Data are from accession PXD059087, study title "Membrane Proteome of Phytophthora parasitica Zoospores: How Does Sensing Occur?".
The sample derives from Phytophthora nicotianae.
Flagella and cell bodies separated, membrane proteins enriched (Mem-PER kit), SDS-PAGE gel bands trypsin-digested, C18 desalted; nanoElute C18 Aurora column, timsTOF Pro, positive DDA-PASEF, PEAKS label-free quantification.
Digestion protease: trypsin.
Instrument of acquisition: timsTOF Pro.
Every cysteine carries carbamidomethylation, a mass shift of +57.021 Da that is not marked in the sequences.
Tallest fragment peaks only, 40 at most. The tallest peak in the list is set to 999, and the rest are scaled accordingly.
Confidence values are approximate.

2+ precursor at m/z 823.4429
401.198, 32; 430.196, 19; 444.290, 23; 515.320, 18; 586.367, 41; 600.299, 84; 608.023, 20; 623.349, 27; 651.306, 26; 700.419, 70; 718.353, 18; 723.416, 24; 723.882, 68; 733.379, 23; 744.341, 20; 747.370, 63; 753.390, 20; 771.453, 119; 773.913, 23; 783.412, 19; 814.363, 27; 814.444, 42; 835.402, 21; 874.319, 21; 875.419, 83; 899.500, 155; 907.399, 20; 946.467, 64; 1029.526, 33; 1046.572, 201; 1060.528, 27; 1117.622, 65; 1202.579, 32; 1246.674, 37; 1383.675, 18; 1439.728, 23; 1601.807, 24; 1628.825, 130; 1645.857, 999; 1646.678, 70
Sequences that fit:
- VTAEQAFQANAAAVVR, probability 99%
Elemental formula: C71H116N22O23 | Theoretical neutral mass: 1644.8584 Da | Bonds covered: 10 of 15 | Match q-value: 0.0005 | Measured neutral mass: 1644.871 Da | Order not shown by the fragments: T2-E4, A13-R16
Marked peaks: b4 401.20, internal-TAEQ 430.20, y4 444.29, y5 515.32, y6 586.37, b6 600.30, y12²⁺ 623.35, y7 700.42, b7 747.37, y8 771.45, y15²⁺ 773.91, precursor-H2O²⁺ 814.44, b8 875.42, y9 899.50, b9 946.47, y10 1046.57, y11 1117.62, b12 1202.58, precursor 1645.86